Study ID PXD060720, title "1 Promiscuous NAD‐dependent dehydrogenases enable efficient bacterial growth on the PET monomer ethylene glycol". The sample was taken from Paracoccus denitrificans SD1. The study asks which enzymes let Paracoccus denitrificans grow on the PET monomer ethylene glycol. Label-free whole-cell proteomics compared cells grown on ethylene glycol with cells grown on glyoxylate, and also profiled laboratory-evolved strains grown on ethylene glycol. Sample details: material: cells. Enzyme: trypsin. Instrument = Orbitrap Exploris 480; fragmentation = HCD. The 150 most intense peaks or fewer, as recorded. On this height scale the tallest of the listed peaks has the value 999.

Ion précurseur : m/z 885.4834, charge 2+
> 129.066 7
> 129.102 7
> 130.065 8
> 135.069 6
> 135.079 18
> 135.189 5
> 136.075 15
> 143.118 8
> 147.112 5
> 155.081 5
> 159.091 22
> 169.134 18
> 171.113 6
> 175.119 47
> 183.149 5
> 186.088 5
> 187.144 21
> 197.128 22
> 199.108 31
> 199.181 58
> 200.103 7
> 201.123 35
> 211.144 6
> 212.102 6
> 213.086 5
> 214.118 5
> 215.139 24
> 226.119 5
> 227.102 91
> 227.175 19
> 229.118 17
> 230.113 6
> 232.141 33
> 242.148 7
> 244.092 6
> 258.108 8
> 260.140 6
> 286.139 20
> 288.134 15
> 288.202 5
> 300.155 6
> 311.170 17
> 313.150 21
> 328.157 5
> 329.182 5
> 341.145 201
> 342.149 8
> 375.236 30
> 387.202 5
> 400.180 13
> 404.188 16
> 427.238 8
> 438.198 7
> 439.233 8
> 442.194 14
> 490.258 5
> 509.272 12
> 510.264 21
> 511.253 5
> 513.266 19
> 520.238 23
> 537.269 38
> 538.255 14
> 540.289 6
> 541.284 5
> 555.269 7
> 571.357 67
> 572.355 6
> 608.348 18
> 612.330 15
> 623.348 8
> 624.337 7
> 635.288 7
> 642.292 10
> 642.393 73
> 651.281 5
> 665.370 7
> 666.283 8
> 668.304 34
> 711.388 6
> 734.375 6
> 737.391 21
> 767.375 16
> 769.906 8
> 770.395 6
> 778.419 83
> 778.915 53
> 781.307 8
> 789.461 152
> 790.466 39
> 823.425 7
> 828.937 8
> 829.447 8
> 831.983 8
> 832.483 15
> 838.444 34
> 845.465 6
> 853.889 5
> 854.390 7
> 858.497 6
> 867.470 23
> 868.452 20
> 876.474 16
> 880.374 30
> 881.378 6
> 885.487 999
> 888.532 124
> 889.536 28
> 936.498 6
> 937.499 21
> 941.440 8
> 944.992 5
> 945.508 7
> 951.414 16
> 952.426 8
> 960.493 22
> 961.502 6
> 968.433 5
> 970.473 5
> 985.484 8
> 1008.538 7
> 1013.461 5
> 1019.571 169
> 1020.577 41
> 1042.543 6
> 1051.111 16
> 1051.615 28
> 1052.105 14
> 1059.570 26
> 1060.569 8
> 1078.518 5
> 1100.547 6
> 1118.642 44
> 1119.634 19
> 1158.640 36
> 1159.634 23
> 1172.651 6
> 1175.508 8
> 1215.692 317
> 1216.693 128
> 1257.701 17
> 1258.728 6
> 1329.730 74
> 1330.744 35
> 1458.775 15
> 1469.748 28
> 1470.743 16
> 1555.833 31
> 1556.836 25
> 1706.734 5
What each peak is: 175.12 y1 +R, 288.20 y2 +L, 571.36 y5 +PSV, 642.39 y6 +A, 789.46 y7 +F, 888.53 y8 +V, 1019.57 y9 +M, 1118.64 y10 +V, 1215.69 y11 +P, 608.35 y11^2, 1329.73 y12 +N, 665.37 y12^2, 1458.78 y13 +E, 1555.83 y14 +P, 778.42 y14^2, 828.94 y15^2 +T, 215.14 b2 +LT, 769.91 y14-NH3^2, 197.13 b2-H2O, 537.27 b5-H2O, 538.26 b5-NH3, 734.38 b7-NH3, 187.14 a2, 876.47 precursor-H2O^2, 885.49 precursor^2, 171.11 internal TP-CO, 199.11 internal TP, 212.10 internal NP, 227.10 internal PE, 244.09 internal EN, 311.17 internal NPV, 341.15 internal PEN, 427.24 internal PVMV, 438.20 internal PENP, 442.19 internal TPEN, 668.30 internal PENPVM, 342.15 internal PEN+i, 572.36 y5+i, 778.92 y14^2+i, 790.47 y7+i, 889.54 y8+i, 1020.58 y9+i, 1216.69 y11+i, 1330.74 y12+i, 1556.84 y14+i
Peptide: LTPENPVMVFAPSVLR
Estimated probability: 98%
Next best: none found
Mods: none | Intensity explained: 71% | Protein's organism: Paracoccus denitrificans | Measured neutral mass: 1768.952 Da | Order taken from the database: P12-V14